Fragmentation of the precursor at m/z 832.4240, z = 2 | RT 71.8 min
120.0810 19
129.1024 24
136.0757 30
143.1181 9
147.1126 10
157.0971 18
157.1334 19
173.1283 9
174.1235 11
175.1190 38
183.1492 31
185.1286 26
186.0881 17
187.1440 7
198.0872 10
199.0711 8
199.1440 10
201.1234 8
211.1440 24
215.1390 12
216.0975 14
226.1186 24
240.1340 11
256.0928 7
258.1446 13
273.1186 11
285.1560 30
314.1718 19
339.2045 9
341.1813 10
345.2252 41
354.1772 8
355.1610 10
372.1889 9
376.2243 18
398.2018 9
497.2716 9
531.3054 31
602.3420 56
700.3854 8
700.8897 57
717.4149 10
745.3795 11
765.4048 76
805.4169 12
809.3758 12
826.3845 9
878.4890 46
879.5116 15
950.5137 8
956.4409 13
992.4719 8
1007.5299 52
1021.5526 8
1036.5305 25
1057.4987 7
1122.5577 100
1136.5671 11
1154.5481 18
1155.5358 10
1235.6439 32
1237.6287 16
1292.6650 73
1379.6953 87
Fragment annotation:
175.12: y1 +R
345.23: y3 +GI
531.31: y4 +W
602.34: y5 +A
765.40: y6 +Y
878.49: y7 +L
1007.53: y8 +E
1122.56: y9 +D
1235.64: y10 +L
1292.67: y11 +G
1379.70: y12 +S
157.10: b2 +VG
285.16: b3 +Q
372.19: b4 +S
745.38: y13-H2O++
354.18: b4-H2O
355.16: b4-NH3
129.10: a2
186.09: internal GQ
198.09: internal QS-H2O
216.10: internal QS
240.13: internal SGL-H2O
258.14: internal SGL
273.12: internal GQS
136.08: imm(Y)
Potential peptides:
* VGQSGLDELYAWGIR (prob. 99%)
Chemical formula: C75H114N20O23
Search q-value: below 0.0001
Order not shown by the fragments: V1-G2, G13-I14

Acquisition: The analysed material came from Maribacter sp. MAR_2009_72. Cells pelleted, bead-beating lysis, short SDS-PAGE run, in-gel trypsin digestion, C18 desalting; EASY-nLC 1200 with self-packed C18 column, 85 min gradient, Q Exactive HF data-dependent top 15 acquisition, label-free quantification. Sample conditions: strain: MAR_2009_72 (DSM 29384); material: cells; medium: HaHa_100V with 0.3 g/L casamino acids; treatment: galactose; dose: 2 g/L; time: harvest at OD600 0.25. Enzyme used for proteolysis: trypsin. Peptides were fragmented with HCD and the spectra were recorded on Q Exactive HF.